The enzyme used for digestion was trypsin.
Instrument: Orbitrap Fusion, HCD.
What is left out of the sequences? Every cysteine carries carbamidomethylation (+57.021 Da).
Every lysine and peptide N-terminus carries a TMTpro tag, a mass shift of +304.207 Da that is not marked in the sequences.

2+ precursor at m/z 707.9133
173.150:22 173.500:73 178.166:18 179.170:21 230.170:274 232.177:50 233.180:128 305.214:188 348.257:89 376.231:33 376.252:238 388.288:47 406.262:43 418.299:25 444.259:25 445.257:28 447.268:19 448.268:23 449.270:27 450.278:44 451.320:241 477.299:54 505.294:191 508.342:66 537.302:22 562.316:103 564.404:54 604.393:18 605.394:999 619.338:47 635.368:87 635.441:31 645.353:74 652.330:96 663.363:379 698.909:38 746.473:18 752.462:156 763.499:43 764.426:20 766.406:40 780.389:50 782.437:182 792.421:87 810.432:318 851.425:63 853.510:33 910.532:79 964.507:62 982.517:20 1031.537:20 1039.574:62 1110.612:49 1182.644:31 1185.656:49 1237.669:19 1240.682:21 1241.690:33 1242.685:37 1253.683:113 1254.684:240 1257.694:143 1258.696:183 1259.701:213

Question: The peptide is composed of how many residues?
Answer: 7 residues long.

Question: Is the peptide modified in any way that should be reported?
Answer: The answer is no.

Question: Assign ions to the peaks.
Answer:
ion	m/z
whole tag	305.214
b1	406.262
y1	451.320
b2	537.302
y2	564.404
y3	635.441
b3	652.330
parent-H2O++	698.909
y4-NH3	746.473
y4	763.499
b4	780.389
b5	851.425
b6	964.507

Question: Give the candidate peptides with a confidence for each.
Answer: TMDQALK
Conf.: 99%

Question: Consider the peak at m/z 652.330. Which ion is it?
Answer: Ion b3 is the peak at m/z 652.330: the first 3 residues (TMD), charge 1+.

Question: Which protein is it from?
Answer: Isoform 2 of Tropomyosin beta chain (Tpm2, P58775-2), residues 199 to 205.